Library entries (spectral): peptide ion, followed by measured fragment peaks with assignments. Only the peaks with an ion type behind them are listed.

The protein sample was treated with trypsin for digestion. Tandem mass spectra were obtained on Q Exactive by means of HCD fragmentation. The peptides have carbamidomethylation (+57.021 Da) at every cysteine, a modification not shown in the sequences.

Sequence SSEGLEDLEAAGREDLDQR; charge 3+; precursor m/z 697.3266
147.076	17	a2+
157.060	14	b2-H2O+
175.071	15	b2+
175.118	41	y1+
286.102	15	b3-H2O+
303.176	70	y2+
531.288	16	y4+
565.780	16	y10++
686.842	23	y12++
744.354	54	y13++
758.330	18	y6-NH3+
799.875	11	y14-H2O++
808.876	87	y14++
865.416	31	y15++
893.928	100	y16++
949.444	12	y17-H2O++
958.451	42	y17++
Chance of being right: 99%

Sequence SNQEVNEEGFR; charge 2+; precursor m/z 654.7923
101.071	85	Imm-Q
102.055	26	Imm-E
120.080	36	Imm-F
175.118	60	y1+
202.082	49	b2+
313.114	29	b3-NH3+
330.138	22	b3+
379.207	44	y3+
442.153	22	b4-NH3+
459.178	29	b4+
508.250	44	y4+
545.250	50	y9-H2O++
751.334	100	y6+
850.400	98	y7+
979.444	86	y8+
Chance of being right: 99%